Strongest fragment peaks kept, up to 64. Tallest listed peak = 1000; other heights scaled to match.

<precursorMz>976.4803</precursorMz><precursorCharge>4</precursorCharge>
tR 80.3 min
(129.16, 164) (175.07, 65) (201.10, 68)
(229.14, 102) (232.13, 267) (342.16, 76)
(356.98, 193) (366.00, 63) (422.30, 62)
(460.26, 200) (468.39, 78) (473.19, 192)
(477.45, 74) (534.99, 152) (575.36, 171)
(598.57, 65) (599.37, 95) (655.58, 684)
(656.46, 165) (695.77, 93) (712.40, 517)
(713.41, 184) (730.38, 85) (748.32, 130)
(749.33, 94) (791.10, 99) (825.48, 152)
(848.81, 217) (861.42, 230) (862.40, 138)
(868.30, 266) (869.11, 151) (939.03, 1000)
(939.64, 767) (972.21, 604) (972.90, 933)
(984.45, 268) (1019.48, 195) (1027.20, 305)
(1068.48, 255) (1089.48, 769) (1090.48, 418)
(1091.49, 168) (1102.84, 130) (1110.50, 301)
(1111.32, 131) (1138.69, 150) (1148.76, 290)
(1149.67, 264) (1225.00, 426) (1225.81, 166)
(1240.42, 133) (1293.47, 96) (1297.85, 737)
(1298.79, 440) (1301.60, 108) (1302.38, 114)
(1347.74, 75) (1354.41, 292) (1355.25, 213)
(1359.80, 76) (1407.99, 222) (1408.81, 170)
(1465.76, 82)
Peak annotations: 175.07 [y(1)], 232.13 [y(2)], 460.26 [y(4)], 575.36 [y(5)], 712.40 [y(6)], 825.48 [y(7)], 477.45 [y(8)++], 1068.48 [y(9)], 534.99 [y(9)++], 655.58 [y(11)++], 695.77 [y(17)+++], 868.30 [y(22)+++], 1407.99 [y(24)++], 939.03 [y(24)+++], 473.19 [b(5)], 748.32 [b(8)], 861.42 [b(9)], 1089.48 [b(11)], 1301.60 [b(13)], 1240.42 [b(23)++], 1297.85 [b(24)++], 1354.41 [b(25)++], 984.45 [b(27)+++], 1027.20 [b(28)+++], 1148.76 [b(31)+++], 468.39 [y(8)-H2O++], 730.38 [b(8)-H2O], 422.30 [b(9)-H2O++], 129.16 [a(1)], 1110.50 [b(30)+++ or y(29)+++], 972.21 [prec-H2O++++], 713.41 [y(6) iso1], 862.40 [b(9) iso1], 1090.48 [b(11) iso1]
Best candidate: RGSGDTSSLIDPDTSLSELRDIYDLKDQIHDVEGR
Estimated confidence: 0.99
Close rivals: none
Modified residues: none
Theoretical neutral mass: 3901.8930 Da
Mass error: -0.2 ppm
Bond coverage: 17 of 34
Species: Mus musculus
Neutral mass: 3901.892 Da
Order taken from the database: R1-D5, T6-S8, I10-D11, P12-D13, T14-E18, L19-Y23, V32-E33

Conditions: Sample: Mus musculus. Sample conditions: strain: TX1072 female embryonic stem cell line or derived clone; material: embryonic stem cell nuclear extract; extract: anti-FLAG immunoprecipitation, on-bead digest. Protein digestion was performed with trypsin. Peptides were fragmented with HCD and the spectra were recorded on Orbitrap Fusion. Fragment masses are of low resolution, good to about 0.5 m/z.